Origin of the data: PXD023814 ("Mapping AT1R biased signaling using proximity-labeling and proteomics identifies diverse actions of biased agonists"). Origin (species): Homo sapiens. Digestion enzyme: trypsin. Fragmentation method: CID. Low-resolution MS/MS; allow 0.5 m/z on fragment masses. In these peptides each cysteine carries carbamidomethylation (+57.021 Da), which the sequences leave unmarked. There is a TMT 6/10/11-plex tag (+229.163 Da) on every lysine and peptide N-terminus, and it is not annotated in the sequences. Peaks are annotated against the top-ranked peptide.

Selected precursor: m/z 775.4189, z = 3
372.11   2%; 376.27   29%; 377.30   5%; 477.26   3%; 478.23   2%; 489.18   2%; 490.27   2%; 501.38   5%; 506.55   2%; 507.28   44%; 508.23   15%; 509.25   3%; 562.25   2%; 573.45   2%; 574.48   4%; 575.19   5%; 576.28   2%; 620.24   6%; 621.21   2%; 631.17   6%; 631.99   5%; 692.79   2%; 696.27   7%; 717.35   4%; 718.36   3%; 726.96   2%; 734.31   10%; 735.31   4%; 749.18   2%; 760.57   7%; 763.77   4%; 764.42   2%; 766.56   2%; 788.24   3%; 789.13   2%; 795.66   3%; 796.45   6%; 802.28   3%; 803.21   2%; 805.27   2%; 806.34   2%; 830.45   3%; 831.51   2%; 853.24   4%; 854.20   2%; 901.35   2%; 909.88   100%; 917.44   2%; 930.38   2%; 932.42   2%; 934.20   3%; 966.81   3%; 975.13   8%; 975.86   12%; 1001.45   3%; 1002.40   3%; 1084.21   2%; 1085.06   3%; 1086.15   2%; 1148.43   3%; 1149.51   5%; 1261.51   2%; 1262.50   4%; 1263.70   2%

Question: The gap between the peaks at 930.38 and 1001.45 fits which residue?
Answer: The interval measures 71.07 and matches alanine (A), residue mass 71.04.

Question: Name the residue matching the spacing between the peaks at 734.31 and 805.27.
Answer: The peaks are 70.96 apart, matching alanine (A) with residue mass 71.04.

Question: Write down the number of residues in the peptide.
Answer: Residues: 17.

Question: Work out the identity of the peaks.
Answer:
376.27: y1
507.28: y2
620.24: y3
734.31: y4
805.27: y5
802.28: b6
930.38: b7
1001.45: b8
1148.43: b9
1261.51: b10
909.88: b15++
975.13: b16++
489.18: y2-H2O
717.35: y4-NH3
377.30: y1 13C
508.23: y2 13C
621.21: y3 13C
718.36: y4-NH3 13C
735.31: y4 13C

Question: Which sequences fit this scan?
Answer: PGTMSVQAFLEEANLMK (prob. 0.99)

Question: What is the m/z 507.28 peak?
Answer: What appears at m/z 507.28 is y2, namely the last 2 residues (MK), charge 1+.

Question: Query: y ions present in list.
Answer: y1, y2, y3, y4 and y5.

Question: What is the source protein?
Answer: Tyrosine-protein kinase Lyn (LYN, P07948), residues 279 to 295.

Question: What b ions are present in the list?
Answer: b6, b7, b8, b9, b10, b15 and b16.